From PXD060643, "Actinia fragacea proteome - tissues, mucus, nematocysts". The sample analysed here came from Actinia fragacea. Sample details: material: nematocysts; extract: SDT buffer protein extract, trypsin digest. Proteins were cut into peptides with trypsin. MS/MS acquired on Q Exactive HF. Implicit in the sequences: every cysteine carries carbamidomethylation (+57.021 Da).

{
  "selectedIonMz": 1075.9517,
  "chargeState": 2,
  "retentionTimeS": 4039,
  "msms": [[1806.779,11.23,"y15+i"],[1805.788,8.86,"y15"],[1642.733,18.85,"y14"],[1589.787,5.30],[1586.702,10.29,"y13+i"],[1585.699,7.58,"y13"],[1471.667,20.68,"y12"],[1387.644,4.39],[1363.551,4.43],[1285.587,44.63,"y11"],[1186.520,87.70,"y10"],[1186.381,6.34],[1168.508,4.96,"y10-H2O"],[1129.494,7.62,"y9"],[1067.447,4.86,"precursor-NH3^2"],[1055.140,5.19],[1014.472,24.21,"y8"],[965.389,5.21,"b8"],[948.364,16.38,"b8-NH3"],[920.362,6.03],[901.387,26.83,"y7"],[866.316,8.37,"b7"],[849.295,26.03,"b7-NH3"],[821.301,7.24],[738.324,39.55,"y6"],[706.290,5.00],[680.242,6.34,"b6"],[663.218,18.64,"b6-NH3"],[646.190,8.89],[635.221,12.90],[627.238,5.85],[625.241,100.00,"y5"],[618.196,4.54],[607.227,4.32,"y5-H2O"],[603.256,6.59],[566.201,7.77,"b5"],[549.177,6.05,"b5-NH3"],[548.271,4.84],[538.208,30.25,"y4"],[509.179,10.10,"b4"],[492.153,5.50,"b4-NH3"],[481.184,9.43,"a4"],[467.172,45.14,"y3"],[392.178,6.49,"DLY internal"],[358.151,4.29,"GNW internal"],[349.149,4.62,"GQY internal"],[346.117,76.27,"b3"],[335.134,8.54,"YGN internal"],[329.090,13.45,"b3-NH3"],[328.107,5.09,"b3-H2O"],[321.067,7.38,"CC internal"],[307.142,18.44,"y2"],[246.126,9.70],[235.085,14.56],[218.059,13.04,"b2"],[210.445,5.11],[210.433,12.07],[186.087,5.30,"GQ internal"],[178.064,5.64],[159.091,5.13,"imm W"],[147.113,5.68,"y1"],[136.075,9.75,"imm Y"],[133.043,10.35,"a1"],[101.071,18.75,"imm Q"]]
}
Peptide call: CGQYGNWVGDLYISACCK
Probability: 0.90
Modifications: only the fixed ones
Theoretical neutral mass: 2149.9020 Da
Precursor mass error: -6.1 ppm
Matched intensity: 86%
Backbone bonds with an ion: 16 of 17
From protein: Uncharacterized protein LOC116288220 isoform X1 (LOC116288220, A0A6P8H5V5)
Residues: 125-142
Neutral mass: 2149.889 Da
Order not fixed by the main ion series: C1-G2